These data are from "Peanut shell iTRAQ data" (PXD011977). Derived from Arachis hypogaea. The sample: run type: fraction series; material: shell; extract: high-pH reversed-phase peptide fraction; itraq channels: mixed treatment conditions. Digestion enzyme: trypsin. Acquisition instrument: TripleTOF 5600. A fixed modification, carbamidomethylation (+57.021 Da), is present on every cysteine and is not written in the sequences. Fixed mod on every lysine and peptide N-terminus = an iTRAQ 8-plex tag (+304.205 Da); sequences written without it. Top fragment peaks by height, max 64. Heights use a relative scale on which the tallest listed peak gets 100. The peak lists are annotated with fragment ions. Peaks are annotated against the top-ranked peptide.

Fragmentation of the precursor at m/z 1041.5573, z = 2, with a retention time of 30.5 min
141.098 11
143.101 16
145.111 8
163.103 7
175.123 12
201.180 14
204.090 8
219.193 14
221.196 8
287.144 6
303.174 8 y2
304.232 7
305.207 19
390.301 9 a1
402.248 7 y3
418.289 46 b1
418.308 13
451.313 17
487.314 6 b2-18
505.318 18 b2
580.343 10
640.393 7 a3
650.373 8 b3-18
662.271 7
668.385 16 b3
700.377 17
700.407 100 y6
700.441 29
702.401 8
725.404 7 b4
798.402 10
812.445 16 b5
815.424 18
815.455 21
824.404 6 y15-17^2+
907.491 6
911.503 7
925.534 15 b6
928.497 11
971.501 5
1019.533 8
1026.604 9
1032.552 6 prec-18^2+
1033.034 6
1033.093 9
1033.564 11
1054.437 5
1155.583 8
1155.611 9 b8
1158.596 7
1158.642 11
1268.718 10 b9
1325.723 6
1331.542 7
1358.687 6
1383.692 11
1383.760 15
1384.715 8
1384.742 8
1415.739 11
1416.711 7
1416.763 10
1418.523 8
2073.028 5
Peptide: LSYGSITELNGIQVQR (prob. 90%)
Modifications: only the fixed ones | Molecular formula: C84[13C]7H152N25[15N]O29 | Explained intensity: 38% | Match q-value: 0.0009 | Neutral mass: 2081.100 Da